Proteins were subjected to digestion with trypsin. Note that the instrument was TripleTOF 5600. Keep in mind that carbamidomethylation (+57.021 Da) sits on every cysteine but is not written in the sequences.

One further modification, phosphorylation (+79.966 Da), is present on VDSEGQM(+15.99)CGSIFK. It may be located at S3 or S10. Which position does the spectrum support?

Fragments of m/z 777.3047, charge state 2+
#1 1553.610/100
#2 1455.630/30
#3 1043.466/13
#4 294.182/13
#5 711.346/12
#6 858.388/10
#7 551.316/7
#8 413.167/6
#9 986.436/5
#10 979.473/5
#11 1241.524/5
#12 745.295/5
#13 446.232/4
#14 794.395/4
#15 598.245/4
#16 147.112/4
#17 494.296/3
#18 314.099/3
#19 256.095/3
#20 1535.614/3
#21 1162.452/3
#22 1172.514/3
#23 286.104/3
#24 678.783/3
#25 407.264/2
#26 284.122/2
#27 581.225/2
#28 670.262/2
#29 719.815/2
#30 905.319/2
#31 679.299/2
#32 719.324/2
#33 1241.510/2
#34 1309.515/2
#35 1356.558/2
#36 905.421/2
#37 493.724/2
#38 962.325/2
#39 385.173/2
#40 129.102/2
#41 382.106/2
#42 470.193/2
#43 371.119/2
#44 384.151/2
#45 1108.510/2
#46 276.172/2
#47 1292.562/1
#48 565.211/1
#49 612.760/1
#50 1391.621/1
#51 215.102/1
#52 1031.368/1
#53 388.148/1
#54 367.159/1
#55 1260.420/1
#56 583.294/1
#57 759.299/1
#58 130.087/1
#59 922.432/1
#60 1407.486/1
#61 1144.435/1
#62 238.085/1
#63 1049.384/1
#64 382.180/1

VDS(+79.97)EGQM(+15.99)CGSIFK, modified at S3. The fragment evidence, y(6)+ at 711.346, y(7)+ at 858.388 and y(9)+ at 1043.466, agrees with S3 but not with S10.

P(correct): 99%
Annotation: 147.11 (y(1)+ +K); 294.18 (y(2)+ +F); 407.26 (y(3)+ +I); 494.30 (y(4)+ +S); 551.32 (y(5)+ +G); 711.35 (y(6)+ +C); 858.39 (y(7)+ +M(+15.99)); 986.44 (y(8)+ +Q); 493.72 (y(8)++); 1043.47 (y(9)+ +G); 1172.51 (y(10)+ +E); 670.26 (y(11)++ +S(+79.97)); 215.10 (b(2)+ +VD); 382.11 (b(3)+ +S(+79.97)); 1260.42 (b(11)+); 1407.49 (b(12)+ +F); 129.10 (y(1)-H2O+); 130.09 (y(1)-NH3+); 276.17 (y(2)-H2O+); 1108.51 (y(10)-CH4SO+); 1241.52 (y(11)-H3PO4+); 1356.56 (y(12)-H3PO4+); 678.78 (y(12)-H3PO4++); 284.12 (b(3)-H3PO4+); 413.17 (b(4)-H3PO4+); 470.19 (b(5)-H3PO4+); 598.25 (b(6)-H3PO4+); 745.30 (b(7)-H3PO4+); 905.32 (b(8)-H3PO4+); 962.33 (b(9)-H3PO4+); 1049.38 (b(10)-H3PO4+); 1162.45 (b(11)-H3PO4+); 1309.52 (b(12)-H3PO4+)